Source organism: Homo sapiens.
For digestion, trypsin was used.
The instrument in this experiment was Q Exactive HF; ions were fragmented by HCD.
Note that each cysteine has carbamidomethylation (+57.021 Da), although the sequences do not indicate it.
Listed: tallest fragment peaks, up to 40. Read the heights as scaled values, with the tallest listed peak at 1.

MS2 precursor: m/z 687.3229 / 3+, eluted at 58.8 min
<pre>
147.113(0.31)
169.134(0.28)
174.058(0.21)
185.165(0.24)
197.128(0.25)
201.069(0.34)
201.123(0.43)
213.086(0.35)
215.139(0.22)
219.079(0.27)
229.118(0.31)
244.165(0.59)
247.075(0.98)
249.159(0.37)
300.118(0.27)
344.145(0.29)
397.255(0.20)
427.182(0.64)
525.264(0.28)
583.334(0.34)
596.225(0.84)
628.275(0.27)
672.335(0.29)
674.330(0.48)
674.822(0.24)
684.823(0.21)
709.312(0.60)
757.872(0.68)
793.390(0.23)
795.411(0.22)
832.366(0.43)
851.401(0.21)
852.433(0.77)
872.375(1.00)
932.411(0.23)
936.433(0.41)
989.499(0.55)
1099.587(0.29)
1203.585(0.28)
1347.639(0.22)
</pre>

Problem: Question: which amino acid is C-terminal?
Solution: K, lysine.

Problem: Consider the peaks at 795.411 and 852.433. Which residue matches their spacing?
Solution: Peak-to-peak difference 57.022; matches glycine (G), residue mass 57.021.

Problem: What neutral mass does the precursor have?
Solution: The calculation (m/z − 1.00728) × 3 returns 2058.947 Da.

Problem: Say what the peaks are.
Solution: 247.075 is b2 | 852.433 is y7 | 757.872 is y13++ | 427.182 is int PDVD | 989.499 is y8 | 832.366 is b15++ | 583.334 is y4 | 147.113 is y1 | 344.145 is int DID | 1203.585 is y10 | 219.079 is a2 | 793.390 is y14++ | 795.411 is y6 | 397.255 is y3

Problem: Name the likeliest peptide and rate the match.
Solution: MDIDAPDVDVHGPDWHLK (prob. 99%)
Probably co-isolated: HQGSELHFPSVQPSDAGVYICTCR [z=4] - 596.225 is y4 | 709.312 is y5 | 872.375 is y6 | 936.433 is b8 | 1347.639 is b12